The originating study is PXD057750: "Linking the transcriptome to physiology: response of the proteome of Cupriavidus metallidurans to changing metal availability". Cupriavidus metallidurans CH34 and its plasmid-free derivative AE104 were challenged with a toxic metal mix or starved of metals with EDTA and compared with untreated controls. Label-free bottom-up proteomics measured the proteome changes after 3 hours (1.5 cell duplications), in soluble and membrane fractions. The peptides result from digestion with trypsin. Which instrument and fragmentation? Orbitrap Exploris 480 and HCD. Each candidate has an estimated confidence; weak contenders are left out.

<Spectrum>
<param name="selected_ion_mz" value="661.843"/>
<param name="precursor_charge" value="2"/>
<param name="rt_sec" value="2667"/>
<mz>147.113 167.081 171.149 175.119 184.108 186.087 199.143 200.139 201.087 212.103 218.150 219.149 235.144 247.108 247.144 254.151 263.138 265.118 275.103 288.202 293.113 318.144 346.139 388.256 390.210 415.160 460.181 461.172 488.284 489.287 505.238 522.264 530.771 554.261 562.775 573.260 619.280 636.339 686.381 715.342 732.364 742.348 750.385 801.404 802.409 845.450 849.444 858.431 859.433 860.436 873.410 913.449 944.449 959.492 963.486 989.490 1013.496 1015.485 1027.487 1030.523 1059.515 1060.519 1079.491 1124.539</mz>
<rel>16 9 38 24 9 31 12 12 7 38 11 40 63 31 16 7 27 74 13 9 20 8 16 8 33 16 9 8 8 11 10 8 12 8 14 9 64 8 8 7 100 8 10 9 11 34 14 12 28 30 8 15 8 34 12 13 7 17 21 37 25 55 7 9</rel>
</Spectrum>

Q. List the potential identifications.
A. VVPNYNTM(ox)GLAK, confident, 99%

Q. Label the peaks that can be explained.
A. y1 +K (147.113), y2 +A (218.150), y4 +GL (388.256), y6 +TM(ox) (636.339), y7 +N (750.385), y8 +Y (913.449), y9 +N (1027.487), y10 +P (1124.539), y10^2 (562.775), b2 +VV (199.143), y2-18 (200.139), y7-64 (686.381), y7-18 (732.364), y8-64 (849.444), y9-64 (963.486), y9-18^2 (505.238), y10-64^2 (530.771), y10-17^2 (554.261), a2 (171.149)
Likely interfering peptide: EYANIINDQSR, 2+, precursor 661.82. Ions: y1 (175.119), b2 (293.113), y3 (390.210), y5 (619.280), y7 (845.450), y8 (959.492), y9 (1030.523)